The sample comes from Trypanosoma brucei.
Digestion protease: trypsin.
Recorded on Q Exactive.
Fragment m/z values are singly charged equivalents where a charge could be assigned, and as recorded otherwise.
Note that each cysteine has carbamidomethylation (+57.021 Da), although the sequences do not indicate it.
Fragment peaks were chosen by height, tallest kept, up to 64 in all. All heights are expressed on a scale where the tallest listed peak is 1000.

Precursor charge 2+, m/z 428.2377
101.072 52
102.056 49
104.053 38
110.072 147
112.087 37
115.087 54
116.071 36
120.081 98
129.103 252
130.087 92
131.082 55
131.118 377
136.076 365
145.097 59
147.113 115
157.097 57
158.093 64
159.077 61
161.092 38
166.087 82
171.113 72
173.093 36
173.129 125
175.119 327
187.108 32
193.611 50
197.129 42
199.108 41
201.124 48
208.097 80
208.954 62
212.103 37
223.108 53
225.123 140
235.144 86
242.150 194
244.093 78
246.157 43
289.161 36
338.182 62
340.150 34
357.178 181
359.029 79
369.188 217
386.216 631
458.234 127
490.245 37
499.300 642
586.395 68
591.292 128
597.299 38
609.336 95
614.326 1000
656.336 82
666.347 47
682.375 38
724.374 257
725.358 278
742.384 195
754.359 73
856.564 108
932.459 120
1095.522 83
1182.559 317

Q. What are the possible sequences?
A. LQDIPNR, probability 99%

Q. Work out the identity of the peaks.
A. y1 at 175.119, y2 at 289.161, y3 at 386.216, y4 at 499.300, y5 at 614.326, y6 at 742.384, b2 at 242.150, b3 at 357.178, y1-NH3 at 158.093, y3-NH3 at 369.188, y5-NH3 at 597.299, y6-H2O at 724.374, y6-NH3 at 725.358, b2-NH3 at 225.123, b3-NH3 at 340.150, int PN at 212.103, int QD at 244.093, Q immonium at 101.072, R-NH3 immonium at 112.087

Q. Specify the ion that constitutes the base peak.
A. The peak at m/z 614.326 is the ion y5, which here means the last 5 residues (DIPNR), charge 1+.

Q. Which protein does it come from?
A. Leucine-rich domain-containing protein (TB927.1.1020, Q4GZB6), residues 169 to 175.